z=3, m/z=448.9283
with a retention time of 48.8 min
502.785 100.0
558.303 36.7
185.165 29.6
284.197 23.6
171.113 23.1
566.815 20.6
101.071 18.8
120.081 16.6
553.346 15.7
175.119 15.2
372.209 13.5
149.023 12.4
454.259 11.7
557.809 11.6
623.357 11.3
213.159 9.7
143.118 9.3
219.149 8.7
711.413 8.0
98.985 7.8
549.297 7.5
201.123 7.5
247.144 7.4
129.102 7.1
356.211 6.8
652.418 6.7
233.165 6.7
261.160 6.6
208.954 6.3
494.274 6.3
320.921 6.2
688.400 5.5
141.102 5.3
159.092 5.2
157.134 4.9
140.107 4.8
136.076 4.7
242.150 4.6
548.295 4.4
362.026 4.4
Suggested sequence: VLQPGTALFSRR
Match confidence: 90%
Precursor mass error: -3.2 ppm
Matched intensity: 59%
Bond coverage: 5 of 11
Fragment ions:
175.119 y1
454.259 y8++
502.785 y9++
566.815 y10++
623.357 y11++
213.159 b2
548.295 y4-NH3
494.274 y9-NH3++
557.809 y10-H2O++
558.303 y10-NH3++
185.165 a2
233.165 internal-LF-CO
242.150 internal-LQ
261.160 internal-LF
101.071 imm(Q)
120.081 imm(F)

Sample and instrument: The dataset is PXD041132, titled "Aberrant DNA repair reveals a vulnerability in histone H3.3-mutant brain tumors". The sample under study is from Homo sapiens. The sample: strain: U2OS; material: cells (histone gel bands from total extract). The digest was prepared with trypsin. Spectra from Q Exactive HF, fragmentation method HCD.